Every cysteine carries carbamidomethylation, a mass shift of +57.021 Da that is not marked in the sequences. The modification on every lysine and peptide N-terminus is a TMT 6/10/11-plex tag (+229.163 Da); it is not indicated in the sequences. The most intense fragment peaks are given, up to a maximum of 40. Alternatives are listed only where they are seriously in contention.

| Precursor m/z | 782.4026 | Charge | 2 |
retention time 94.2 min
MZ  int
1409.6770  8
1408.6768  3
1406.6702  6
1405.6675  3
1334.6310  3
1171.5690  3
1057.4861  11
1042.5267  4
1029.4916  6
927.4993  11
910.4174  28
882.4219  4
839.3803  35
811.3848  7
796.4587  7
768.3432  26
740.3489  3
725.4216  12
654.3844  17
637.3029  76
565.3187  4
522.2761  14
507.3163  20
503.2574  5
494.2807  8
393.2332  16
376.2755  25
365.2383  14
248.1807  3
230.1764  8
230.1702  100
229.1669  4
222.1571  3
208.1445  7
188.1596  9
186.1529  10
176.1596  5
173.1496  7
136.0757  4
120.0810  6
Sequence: YEDMAAFMK - 99%
Modifications: only the fixed ones
Molecular formula: C65[13C]8H112N12[15N]2O19S2
Precursor mass error: +1.8 ppm
Bond coverage: 8 of 8
Fragment ions:
ion	m/z
immonium F	120.0810
immonium Y	136.0757
tag ion	230.1702
a1	365.2383
y1	376.2755
b1	393.2332
a2	494.2807
y2	507.3163
b2	522.2761
b3	637.3029
y3	654.3844
y4	725.4216
a4	740.3489
b4	768.3432
y5	796.4587
a5	811.3848
b5	839.3803
a6	882.4219
b6	910.4174
y6	927.4993
a7	1029.4916
y7	1042.5267
b7	1057.4861
y8	1171.5690

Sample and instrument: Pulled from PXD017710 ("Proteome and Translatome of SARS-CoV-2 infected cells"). The sample was taken from Homo sapiens. Experimental condition: run type: fraction series; material: cells; fraction: 5. Proteolysis was carried out with trypsin. Fragment spectra were generated by HCD and measured on Q Exactive HF.